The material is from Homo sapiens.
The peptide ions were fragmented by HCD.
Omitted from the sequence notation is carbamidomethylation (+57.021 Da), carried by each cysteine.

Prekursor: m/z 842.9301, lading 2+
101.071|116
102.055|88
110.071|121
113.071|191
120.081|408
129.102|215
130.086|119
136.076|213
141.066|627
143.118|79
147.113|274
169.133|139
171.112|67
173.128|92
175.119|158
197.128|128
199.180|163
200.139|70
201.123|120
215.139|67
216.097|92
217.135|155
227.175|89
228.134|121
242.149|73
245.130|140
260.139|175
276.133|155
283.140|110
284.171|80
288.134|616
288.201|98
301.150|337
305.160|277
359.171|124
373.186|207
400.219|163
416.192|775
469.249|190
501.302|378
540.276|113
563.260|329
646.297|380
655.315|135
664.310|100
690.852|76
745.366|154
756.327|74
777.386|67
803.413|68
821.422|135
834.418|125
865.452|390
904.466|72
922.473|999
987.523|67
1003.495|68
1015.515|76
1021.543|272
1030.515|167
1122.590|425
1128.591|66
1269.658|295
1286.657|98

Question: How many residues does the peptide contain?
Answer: 16 residues long.

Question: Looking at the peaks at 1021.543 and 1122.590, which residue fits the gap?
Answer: The gap is 101.047, which matches threonine (T), residue mass 101.048.

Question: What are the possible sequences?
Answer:
* [Carbamyl]-PFQFTVGPLGEGGAHK	highly likely

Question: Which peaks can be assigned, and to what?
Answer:
m/z 101.071: imm Q
m/z 102.055: imm E
m/z 110.071: imm H
m/z 113.071: a1
m/z 120.081: imm F
m/z 129.102: y1-H2O
m/z 130.086: y1-NH3
m/z 141.066: b1
m/z 143.118: internal LG-CO
m/z 147.113: y1
m/z 171.112: internal LG
m/z 173.128: internal TV-CO
m/z 201.123: internal TV
m/z 260.139: a2
m/z 276.133: internal FQ
m/z 284.171: y2
m/z 288.134: b2
m/z 416.192: b3
m/z 469.249: y5
m/z 563.260: b4
m/z 646.297: b5-H2O
m/z 655.315: y7
m/z 664.310: b5
m/z 690.852: y14-NH3 2+
m/z 745.366: b6-H2O
m/z 834.418: precursor-NH3 2+
m/z 865.452: y9
m/z 904.466: y10-H2O
m/z 922.473: y10
m/z 1021.543: y11
m/z 1122.590: y12
m/z 1269.658: y13

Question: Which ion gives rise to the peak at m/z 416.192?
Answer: Ion: b3. m/z: 416.192. Corresponds to the first 3 residues (PFQ), charge 1+.

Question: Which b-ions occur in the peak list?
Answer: b1, b2, b3, b4 and b5.